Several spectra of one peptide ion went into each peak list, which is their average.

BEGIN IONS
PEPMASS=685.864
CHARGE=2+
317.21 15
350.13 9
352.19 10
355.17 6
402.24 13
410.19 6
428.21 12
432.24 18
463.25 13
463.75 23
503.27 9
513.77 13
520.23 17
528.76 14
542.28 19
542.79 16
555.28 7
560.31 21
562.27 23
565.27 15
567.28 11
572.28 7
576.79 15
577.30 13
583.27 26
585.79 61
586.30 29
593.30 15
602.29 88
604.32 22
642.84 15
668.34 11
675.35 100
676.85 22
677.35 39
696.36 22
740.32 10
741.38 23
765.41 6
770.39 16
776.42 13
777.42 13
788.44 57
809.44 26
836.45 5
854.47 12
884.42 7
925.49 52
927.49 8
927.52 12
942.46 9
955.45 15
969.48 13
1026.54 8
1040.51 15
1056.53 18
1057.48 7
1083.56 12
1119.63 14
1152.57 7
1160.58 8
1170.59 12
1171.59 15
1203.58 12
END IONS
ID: SLSGTHLLC[Carbamidomethyl]AVGR 0.99
PTMs: carbamidomethylation on C9; Elemental formula: C57H99N19O18S; Calculated monoisotopic mass: 1369.7136 Da; Bonds covered: 9 of 12
Matched peaks:
- y_6, 675.35
- y_11 2+, 585.79
- y_7, 788.44
- y_8, 925.49
- prec-NH3 2+, 677.35
- y_11 2+ M+1, 586.30
- b_8, 809.44
- b_6, 583.27
- y_5, 562.27
- prec-H2O 2+, 676.85
- b_7, 696.36
- b_10, 1040.51
- b_6-H2O, 565.27
- y_11 M+1, 1171.59
- y_9 2+, 513.77
- y_8 2+, 463.25
- y_4, 402.24
- b_5-H2O, 428.21
- y_11, 1170.59
- y_10, 1083.56
- THL internal, 352.19
- y_9, 1026.54
- y_11-H2O, 1152.57
- a_6, 555.28

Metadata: The sample comes from Zea mays. The spectra were recorded with CID fragmentation.